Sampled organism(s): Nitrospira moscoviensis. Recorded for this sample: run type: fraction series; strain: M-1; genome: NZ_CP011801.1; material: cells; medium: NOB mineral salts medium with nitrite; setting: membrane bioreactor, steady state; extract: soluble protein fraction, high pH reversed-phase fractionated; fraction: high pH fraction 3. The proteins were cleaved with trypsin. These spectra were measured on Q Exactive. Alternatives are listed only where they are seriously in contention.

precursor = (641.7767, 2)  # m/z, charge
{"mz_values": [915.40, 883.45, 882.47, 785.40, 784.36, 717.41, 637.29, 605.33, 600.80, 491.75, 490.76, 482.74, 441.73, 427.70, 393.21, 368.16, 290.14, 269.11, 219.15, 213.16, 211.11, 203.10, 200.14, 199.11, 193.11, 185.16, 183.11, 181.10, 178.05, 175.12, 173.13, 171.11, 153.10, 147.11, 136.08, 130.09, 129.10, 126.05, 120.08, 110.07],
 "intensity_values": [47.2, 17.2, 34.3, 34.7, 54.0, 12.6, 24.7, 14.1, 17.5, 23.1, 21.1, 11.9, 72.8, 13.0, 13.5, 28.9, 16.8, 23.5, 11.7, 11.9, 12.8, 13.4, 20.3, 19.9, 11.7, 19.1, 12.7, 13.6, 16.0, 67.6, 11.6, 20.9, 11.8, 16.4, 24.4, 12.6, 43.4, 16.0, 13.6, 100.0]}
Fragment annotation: {"y1 +R": 175.12, "y2 +D": 290.14, "y5 +FAE": 637.29, "y6 +F": 784.36, "y7 +M": 915.40, "b3 +TEH": 368.16, "a2": 203.10, "Imm-H": 110.07, "Imm-F": 120.08}
Leading candidate: TEHMFFAEDR (0.99)
Mods: none | Calculated mass: 1281.5448 Da | Bonds covered: 5 of 9 | Protein: Pyruvate, phosphate dikinase (ppdK, A0A0K2GF53) | Protein's organism: Nitrospira moscoviensis | Stretches of unproven order: T1-H3, F6-E8